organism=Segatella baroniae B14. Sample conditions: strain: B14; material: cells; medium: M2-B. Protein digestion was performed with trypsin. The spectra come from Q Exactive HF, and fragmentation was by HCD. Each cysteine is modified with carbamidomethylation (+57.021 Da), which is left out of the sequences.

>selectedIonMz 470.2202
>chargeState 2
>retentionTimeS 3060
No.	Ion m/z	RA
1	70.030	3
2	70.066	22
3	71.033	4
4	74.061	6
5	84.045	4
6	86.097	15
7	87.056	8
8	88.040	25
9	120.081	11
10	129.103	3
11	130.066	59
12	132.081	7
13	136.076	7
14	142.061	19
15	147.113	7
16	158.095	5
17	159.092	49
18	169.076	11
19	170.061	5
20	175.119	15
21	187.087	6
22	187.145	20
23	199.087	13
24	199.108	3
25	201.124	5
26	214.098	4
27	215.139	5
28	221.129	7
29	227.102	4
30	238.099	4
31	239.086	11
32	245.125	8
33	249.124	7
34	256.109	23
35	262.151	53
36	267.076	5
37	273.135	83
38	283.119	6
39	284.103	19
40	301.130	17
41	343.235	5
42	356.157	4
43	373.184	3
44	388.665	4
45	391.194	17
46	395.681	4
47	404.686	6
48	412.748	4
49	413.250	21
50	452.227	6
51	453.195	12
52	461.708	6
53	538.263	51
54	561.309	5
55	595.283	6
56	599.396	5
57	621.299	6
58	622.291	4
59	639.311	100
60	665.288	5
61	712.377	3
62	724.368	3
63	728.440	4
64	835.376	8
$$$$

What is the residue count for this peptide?
It contains 7 residues.

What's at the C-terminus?
Arginine, written R.

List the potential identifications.
NWTFESR [99%]

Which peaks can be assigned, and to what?
- y1, 175.119
- y2, 262.151
- y3, 391.194
- y4, 538.263
- y5, 639.311
- b2, 301.130
- y1-NH3, 158.095
- y2-NH3, 245.125
- y3-H2O, 373.184
- y5-H2O, 621.299
- y6-NH3²⁺, 404.686
- b2-H2O, 283.119
- b2-NH3, 284.103
- a1, 87.056
- a2, 273.135
- prec-NH3²⁺, 461.708
- internal TF-CO, 221.129
- internal TF, 249.124
- immonium T, 74.061
- immonium E-H2O, 84.045
- immonium F, 120.081
- immonium W, 159.092

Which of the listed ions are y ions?
y1, y2, y3, y4 and y5.

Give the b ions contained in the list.
b2.